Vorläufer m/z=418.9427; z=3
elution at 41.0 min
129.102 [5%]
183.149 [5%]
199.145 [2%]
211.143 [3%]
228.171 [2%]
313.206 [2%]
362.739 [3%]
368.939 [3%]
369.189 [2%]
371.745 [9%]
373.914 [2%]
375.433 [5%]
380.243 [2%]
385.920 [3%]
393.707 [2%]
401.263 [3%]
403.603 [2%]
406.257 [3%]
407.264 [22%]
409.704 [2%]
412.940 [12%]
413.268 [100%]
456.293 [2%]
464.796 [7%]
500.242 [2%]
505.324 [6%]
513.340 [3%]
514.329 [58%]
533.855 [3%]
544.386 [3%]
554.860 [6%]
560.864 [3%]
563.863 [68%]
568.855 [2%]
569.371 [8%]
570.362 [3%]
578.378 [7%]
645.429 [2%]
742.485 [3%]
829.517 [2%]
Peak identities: 199.15 [VV internal]; 211.14 [b2-NH3]; 228.17 [b2]; 362.74 [y7-H2O++]; 371.75 [y7++]; 406.26 [y8-H2O++]; 412.94 [precursor-H2O+++]; 413.27 [precursor-NH3+++]; 464.80 [y9++]; 505.32 [y10-H2O++]; 513.34 [b5]; 514.33 [y10++]; 533.86 [b10++]; 544.39 [y5]; 554.86 [y11-H2O++]; 560.86 [b11-NH3++]; 563.86 [y11++]; 569.37 [b11++]; 645.43 [y6]; 742.49 [y7]; 829.52 [y8]
Suggested sequence: KVVVSPTKKVAV
Match confidence: almost certain
Runners-up: none
Monoisotopic mass: 1253.8071 Da; Error: -0.7 ppm; Explained intensity: 80%; Backbone bonds with an ion: 9 of 11; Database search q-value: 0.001; Taxon: Homo sapiens; Precursor neutral mass: 1253.806 Da; Residues whose order the peaks leave open: K8-V10

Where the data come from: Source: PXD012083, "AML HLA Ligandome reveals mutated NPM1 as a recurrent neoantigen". The analysed material came from Homo sapiens. Conditions of this sample: material: peripheral blood mononuclear cells; clinical group: acute myeloid leukemia; extract: HLA-bound peptides (immunoprecipitation). No protease was added before measurement. Spectra were acquired by CID fragmentation.